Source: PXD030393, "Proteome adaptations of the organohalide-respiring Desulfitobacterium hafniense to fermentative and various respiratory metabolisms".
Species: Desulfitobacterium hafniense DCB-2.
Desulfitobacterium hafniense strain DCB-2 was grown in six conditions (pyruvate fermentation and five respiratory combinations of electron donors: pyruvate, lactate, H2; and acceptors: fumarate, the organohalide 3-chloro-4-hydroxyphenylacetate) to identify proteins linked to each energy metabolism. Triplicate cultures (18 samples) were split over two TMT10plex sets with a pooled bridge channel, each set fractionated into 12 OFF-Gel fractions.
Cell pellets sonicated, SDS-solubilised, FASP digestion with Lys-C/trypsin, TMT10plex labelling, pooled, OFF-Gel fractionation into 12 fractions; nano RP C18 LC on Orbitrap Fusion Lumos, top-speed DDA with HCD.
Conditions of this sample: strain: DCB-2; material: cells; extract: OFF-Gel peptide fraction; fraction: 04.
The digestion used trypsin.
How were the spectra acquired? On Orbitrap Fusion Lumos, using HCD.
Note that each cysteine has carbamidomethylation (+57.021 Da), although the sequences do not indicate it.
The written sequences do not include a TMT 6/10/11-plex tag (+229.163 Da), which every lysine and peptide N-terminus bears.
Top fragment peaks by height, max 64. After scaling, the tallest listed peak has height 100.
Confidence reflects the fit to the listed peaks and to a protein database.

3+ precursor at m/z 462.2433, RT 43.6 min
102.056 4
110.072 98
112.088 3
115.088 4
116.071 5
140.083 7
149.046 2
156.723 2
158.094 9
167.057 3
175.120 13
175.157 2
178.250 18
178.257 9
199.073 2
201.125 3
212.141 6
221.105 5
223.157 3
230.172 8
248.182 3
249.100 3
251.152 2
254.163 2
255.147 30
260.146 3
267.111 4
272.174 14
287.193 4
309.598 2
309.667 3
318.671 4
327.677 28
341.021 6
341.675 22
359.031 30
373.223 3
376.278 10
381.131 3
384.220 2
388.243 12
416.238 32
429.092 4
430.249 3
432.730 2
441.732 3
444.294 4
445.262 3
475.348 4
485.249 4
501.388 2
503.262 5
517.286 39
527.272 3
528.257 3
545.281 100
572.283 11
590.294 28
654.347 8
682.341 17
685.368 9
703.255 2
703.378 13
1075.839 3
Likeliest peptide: no confident match
Measured neutral mass: 1383.708 Da